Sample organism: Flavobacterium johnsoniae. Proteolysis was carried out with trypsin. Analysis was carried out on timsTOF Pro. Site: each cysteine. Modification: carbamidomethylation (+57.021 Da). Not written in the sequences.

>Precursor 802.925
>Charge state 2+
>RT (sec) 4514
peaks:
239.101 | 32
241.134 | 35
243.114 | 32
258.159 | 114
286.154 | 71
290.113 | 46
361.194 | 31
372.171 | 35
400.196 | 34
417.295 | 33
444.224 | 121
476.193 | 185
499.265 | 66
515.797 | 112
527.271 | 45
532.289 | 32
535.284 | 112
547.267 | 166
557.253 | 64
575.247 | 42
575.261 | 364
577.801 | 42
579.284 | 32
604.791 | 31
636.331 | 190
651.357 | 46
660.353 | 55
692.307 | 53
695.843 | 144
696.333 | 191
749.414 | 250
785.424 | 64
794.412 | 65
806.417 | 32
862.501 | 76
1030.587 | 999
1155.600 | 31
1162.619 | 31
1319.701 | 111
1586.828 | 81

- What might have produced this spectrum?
  - WVTGMPALLTSATTR (99%)

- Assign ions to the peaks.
  a(2) 258.159
b(2) 286.154
b(4) 444.224
y(10)(2+) 515.797
y(5) 535.284
a(5) 547.267
b(5)-H2O 557.253
b(5) 575.261
y(6) 636.331
y(13)(2+) 660.353
y(7) 749.414
precursor-NH3(2+) 794.412
y(8) 862.501
y(10) 1030.587
y(13) 1319.701

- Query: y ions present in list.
  y5, y6, y7, y8, y10 and y13.

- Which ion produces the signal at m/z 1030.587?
  Ion y(10) is the peak at m/z 1030.587: the last 10 residues (PALLTSATTR), charge 1+.